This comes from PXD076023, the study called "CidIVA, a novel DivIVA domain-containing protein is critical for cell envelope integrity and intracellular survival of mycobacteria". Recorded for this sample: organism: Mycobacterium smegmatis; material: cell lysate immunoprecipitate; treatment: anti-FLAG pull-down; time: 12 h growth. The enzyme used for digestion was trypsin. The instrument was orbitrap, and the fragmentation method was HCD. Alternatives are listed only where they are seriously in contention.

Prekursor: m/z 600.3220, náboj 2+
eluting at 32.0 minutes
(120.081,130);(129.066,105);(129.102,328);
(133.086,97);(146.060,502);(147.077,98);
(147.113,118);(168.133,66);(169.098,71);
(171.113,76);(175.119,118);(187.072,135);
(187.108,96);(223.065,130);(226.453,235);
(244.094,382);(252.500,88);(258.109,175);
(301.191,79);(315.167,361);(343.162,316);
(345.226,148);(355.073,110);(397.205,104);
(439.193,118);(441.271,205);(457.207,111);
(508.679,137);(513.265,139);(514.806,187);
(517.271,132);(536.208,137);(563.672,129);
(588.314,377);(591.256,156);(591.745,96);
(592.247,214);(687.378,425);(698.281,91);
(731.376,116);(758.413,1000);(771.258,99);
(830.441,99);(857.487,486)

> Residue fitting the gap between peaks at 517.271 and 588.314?
The step is 71.043; alanine (A) has residue mass 71.037 and matches it.

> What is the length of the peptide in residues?
The peptide has 13 residues.

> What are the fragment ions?
y1	175.119
y3	345.226
y5	517.271
y6	588.314
y7	687.378
y8	758.413
y9	857.487
b2	129.066
b3	244.094
b4	343.162
b6	513.265
a4	315.167
int. VA	171.113

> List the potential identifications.
1. AGDVVAVAGDLGR (very high, 99%)

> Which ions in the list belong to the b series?
b2, b3, b4 and b6.

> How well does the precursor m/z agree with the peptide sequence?
With a calculated m/z of 600.3226, the error comes to -1.0 ppm.